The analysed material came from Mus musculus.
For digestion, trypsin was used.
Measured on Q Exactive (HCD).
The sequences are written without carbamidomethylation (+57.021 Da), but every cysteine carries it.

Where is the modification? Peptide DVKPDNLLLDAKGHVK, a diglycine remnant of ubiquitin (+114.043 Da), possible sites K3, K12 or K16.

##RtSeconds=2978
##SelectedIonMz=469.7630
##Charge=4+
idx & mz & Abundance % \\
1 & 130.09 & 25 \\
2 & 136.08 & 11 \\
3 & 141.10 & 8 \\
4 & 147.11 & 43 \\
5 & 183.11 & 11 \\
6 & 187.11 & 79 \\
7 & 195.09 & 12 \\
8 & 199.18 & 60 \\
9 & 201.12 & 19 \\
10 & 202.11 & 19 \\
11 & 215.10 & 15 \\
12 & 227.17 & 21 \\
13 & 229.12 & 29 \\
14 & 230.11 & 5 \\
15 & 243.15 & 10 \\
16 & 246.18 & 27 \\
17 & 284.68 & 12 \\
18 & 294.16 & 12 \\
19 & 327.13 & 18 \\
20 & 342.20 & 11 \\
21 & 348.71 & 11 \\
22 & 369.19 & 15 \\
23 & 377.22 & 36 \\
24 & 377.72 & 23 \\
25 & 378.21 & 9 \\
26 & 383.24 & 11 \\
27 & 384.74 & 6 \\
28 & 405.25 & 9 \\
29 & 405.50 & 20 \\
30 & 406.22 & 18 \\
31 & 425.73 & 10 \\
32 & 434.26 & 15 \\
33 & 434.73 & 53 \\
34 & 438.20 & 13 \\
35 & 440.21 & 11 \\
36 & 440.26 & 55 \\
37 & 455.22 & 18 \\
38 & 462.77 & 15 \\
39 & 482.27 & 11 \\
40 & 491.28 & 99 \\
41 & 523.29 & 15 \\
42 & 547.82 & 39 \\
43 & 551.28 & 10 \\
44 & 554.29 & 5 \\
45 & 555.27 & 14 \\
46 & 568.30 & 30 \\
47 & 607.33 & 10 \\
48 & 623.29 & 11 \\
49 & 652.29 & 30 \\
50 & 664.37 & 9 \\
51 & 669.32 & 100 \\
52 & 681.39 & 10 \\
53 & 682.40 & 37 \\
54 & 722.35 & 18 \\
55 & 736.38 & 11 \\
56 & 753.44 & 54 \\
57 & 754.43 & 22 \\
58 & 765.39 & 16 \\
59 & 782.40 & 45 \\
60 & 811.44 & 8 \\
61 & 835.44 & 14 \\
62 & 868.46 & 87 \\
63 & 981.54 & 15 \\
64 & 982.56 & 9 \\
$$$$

The site is K12, and the peptide is written DVKPDNLLLDAK(gg)GHVK. The evidence from y1 at 147.11, y2 at 246.18 and y4 at 440.26 fits K12 and not K16. Supporting ion data: y8++ at 491.28, y6 at 753.44 and y7 at 868.46. Fit: K12, not K3.

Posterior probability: 0.99
Fragment matches: y1 (147.11), y2 (246.18), y3 (383.24), y4 (440.26), y5 (682.40), y6 (753.44), y6++ (377.22), y7 (868.46), y7++ (434.73), y8 (981.54), y8++ (491.28), y9++ (547.82), b2 (215.10), b5 (555.27), b6 (669.32), b7 (782.40), y1-NH3 (130.09), y7-H2O++ (425.73), y8-H2O++ (482.27), b6-NH3 (652.29), a2 (187.11), internal-GH (195.09), internal-LL-CO (199.18), internal-LD-CO (201.12), internal-LL (227.17), internal-LD (229.12), internal-GHV (294.16), internal-PDN (327.13), internal-LLD (342.20), internal-PDNL (440.21), internal-KPDN (455.22)